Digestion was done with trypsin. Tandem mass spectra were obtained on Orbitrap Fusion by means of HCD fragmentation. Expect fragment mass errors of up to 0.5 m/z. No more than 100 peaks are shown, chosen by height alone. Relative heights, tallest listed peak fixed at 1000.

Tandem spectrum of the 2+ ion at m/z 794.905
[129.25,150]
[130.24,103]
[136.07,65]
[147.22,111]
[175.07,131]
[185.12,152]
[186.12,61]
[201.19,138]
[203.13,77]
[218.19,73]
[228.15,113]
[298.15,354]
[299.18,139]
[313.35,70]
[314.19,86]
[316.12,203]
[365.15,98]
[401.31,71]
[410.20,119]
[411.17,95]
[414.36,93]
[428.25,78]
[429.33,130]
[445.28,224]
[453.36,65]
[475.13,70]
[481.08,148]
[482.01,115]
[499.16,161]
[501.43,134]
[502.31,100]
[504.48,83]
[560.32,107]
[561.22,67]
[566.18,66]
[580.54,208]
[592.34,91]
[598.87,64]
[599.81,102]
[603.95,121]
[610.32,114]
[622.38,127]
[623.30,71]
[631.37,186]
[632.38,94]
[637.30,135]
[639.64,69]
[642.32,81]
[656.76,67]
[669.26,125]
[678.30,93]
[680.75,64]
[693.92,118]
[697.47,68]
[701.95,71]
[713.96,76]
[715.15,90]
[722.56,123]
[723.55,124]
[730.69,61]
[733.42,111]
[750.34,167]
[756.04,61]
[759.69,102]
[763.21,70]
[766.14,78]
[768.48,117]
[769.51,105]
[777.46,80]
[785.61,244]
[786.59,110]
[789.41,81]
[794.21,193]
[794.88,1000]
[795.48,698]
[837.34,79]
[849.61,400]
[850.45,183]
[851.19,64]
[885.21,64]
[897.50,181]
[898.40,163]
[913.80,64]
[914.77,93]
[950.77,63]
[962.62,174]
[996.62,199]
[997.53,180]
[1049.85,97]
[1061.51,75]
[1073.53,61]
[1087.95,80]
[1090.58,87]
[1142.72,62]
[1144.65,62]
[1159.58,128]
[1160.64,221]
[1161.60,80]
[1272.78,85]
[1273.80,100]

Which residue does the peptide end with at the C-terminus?
Lysine, i.e. K.

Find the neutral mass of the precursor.
Applying (m/z − 1.00728) × 2 yields 1587.795 Da.

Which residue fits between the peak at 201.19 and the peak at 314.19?
Subtraction gives 113.00, which matches the residue mass of leucine or isoleucine (L/I) (113.08).

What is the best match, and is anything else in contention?
EALNAQIVQM[Oxidation]QEAK, probability 99%

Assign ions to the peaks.
147.22: y1
218.19: y2
622.38: y5
750.34: y6
849.61: y7
962.62: y8
1090.58: y9
730.69: y13^2
201.19: b2
314.19: b3
428.25: b4
499.16: b5
129.25: y1-H2O
733.42: y6-NH3
1144.65: y10-NH3
410.20: b4-H2O
610.32: b6-NH3
850.45: y7+i

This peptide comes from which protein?
ATP synthase epsilon chain (atpC, A0A1S1P610), residues 115 to 128.

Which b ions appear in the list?
b2, b3, b4 and b5.

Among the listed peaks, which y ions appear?
y1, y2, y5, y6, y7, y8, y9 and y13.